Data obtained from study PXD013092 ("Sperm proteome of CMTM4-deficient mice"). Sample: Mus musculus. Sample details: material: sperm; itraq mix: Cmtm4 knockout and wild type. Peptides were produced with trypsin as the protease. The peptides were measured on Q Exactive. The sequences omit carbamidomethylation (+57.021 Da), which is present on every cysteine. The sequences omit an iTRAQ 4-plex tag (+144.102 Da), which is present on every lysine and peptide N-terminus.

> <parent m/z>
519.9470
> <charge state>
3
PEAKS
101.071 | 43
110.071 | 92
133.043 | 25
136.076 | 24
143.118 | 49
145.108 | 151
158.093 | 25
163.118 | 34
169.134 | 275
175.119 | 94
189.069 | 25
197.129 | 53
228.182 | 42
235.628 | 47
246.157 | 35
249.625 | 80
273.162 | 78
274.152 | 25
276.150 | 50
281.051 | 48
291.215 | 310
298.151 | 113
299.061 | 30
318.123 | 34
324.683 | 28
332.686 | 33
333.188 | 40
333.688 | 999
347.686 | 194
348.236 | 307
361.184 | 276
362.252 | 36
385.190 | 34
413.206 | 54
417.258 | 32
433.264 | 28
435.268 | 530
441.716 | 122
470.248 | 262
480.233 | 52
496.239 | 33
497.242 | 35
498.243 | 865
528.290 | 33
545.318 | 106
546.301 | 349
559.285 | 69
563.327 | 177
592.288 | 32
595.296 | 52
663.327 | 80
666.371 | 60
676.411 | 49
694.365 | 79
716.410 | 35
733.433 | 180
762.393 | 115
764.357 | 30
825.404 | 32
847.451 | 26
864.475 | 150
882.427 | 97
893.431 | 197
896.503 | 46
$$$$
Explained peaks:
b3: 498.243
y3: 435.268
y4-17: 546.301
y1: 291.215
y2: 348.236
b2: 361.184
int. PV-28: 169.134
a3: 470.248
b5(2+): 347.686
y6: 733.433
y4: 563.327
cleaved tag: 145.108
y7: 864.475
b7(2+): 441.716
b4(2+): 298.151
y4-18: 545.318
b7: 882.427
Imm-H: 110.071
b3(2+): 249.625
b5: 694.365
y4-18(2+): 273.162
a5: 666.371
b6(2+): 413.206
int. PV: 197.129
b4: 595.296
b3-18: 480.233
y5: 676.411
Imm-Q: 101.071
a2: 333.188
b1: 246.157
y6-17: 716.410
int. PVMG: 385.190
b6: 825.404
y3-18: 417.258
y7-17: 847.451
int. MG: 189.069
Interpretation: TDHPVMGIQSGK
Reliability: 99%
Elemental formula: C61[13C]6H112N18[15N]2O20S; Intensity explained: 70%; Backbone bonds with an ion: 11 of 11; Neutral mass: 1556.819 Da